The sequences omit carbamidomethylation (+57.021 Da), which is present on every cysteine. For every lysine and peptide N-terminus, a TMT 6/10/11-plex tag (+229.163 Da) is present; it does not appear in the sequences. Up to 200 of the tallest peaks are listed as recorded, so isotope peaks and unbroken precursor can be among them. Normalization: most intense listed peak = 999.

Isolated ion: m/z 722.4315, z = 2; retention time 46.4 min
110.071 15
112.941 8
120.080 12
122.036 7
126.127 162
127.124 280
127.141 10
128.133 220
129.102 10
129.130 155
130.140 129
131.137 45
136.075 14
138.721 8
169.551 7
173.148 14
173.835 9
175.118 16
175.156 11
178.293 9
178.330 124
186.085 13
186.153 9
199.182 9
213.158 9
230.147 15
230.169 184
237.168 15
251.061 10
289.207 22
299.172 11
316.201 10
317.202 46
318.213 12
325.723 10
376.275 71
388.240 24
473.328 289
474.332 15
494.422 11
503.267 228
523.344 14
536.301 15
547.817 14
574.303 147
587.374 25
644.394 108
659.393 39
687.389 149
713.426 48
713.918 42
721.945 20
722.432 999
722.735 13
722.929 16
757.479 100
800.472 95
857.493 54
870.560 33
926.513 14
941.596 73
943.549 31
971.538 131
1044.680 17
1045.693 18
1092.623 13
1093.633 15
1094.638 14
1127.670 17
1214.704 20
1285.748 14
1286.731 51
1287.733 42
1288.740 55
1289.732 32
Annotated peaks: 722.432 p^2 | 473.328 y2 | 127.124 reporter ion | 503.267 b3 | 128.133 reporter ion | 230.169 whole tag | 126.127 reporter ion | 129.130 reporter ion | 687.389 b5 | 574.303 b4 | 971.538 b8 | 130.140 reporter ion | 644.394 y4 | 757.479 y5 | 800.472 b6 | 941.596 y7 | 376.275 y1 | 857.493 b7 | 713.426 p-H2O^2 | 317.202 b1 | 131.137 reporter ion | 713.918 p-NH3^2 | 659.393 a5 | 870.560 y6 | 587.374 y3 | 388.240 b2 | 289.207 a1 | 1127.670 y9 | 722.929 p^2 13C | 474.332 y2 13C
Best hit: SADAILGNPK (prob. 0.99)
PTMs: only the fixed ones
Calculated monoisotopic mass: 1442.8499 Da
Error: -1.0 ppm
Share of listed intensity explained: 83%
Cleavages seen: 9 of 9
Protein: Hemoglobin fetal subunit beta (P02081)
Organism: Bos taurus
Precursor neutral mass: 1442.848 Da

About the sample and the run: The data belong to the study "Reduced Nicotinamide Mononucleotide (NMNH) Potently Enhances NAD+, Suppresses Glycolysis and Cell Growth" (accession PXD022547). In terms of species, the sample is from Homo sapiens. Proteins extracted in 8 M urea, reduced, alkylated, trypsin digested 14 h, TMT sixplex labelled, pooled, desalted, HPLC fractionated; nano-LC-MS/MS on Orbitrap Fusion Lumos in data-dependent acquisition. Experimental condition: material: cultured cells. Enzymatic digestion was performed using trypsin. Mass spectrometer Orbitrap Fusion Lumos, fragmentation HCD.